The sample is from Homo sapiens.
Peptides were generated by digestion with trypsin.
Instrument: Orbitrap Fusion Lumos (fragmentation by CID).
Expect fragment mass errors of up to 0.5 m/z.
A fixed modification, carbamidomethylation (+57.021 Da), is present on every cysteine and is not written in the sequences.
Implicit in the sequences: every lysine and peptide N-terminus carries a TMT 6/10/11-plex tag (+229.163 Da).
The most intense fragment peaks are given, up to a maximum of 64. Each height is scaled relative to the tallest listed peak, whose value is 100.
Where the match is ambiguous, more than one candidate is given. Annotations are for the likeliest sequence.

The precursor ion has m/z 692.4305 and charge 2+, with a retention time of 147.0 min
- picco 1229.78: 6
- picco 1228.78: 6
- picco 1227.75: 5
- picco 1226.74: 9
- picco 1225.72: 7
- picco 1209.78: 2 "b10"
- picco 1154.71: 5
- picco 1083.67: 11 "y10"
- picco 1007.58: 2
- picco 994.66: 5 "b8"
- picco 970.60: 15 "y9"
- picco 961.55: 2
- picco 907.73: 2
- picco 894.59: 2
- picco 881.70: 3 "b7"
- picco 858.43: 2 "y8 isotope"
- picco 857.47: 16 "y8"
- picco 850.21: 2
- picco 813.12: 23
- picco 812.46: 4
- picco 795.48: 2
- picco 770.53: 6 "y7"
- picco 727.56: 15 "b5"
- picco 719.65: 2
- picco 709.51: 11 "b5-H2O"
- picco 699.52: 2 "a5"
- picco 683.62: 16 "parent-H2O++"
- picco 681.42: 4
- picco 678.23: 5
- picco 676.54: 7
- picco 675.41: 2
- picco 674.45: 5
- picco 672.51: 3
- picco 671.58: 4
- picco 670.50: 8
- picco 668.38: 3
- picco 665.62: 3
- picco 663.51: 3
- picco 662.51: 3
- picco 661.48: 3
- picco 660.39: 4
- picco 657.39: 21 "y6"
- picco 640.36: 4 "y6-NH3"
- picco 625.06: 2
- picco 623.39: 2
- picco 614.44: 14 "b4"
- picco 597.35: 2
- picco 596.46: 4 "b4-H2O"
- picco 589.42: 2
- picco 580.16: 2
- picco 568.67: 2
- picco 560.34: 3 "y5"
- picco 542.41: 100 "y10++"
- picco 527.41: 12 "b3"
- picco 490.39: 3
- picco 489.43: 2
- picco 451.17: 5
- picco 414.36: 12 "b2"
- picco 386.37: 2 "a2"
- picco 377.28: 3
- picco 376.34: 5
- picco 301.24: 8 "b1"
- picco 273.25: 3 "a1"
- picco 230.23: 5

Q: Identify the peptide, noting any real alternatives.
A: ALLSLPGITNR
Posterior probability: 99%

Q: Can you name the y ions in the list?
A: y5, y6, y7, y8, y9 and y10.

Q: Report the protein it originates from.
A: CDK5 regulatory subunit-associated protein 2 (CDK5RAP2, Q96SN8), residues 921 to 931.

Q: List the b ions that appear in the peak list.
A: b1, b2, b3, b4, b5, b7, b8 and b10.

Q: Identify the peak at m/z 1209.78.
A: The peak at m/z 1209.78 is b10: the first 10 residues (ALLSLPGITN), charge 1+.